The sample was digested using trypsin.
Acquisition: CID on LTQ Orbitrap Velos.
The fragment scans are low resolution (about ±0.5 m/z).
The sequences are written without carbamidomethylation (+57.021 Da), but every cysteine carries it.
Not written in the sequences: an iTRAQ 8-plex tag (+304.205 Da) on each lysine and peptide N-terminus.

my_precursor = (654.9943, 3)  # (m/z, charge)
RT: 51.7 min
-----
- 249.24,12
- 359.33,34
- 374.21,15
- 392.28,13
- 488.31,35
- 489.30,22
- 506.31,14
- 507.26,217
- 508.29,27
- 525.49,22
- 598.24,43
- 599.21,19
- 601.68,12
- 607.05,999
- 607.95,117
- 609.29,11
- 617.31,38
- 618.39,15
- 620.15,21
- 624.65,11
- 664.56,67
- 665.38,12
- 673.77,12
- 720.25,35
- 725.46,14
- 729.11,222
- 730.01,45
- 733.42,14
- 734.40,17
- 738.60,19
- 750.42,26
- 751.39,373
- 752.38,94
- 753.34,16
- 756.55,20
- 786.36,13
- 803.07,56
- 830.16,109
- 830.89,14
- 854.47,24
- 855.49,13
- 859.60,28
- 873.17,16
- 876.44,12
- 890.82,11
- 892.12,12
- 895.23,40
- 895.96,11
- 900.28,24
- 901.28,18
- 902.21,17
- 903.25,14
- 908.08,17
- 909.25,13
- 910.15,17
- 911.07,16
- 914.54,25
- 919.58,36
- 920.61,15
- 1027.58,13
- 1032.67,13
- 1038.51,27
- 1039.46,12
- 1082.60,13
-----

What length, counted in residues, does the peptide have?
13 residues long.

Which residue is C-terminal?
R, that is, arginine.

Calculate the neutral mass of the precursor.
It comes to 1961.961 Da, via (m/z − 1.00728) × 3.

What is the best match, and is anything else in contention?
SDEDYLYREELAR
Match probability: 0.99

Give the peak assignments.
359.33: y3+, 488.31: y4+, 507.26: b2+, 508.29: b2+ M+1, 525.49: y8++, 607.05: y9++, 617.31: y5+, 618.39: y5+ M+1, 664.56: y10++, 729.11: y11++, 751.39: b4+, 752.38: b4+ M+1, 803.07: b10++, 859.60: b11++, 895.23: b12++, 914.54: b5+, 919.58: y7-NH3+, 920.61: y7-NH3+ M+1

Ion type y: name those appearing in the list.
y3, y4, y5, y8, y9, y10 and y11.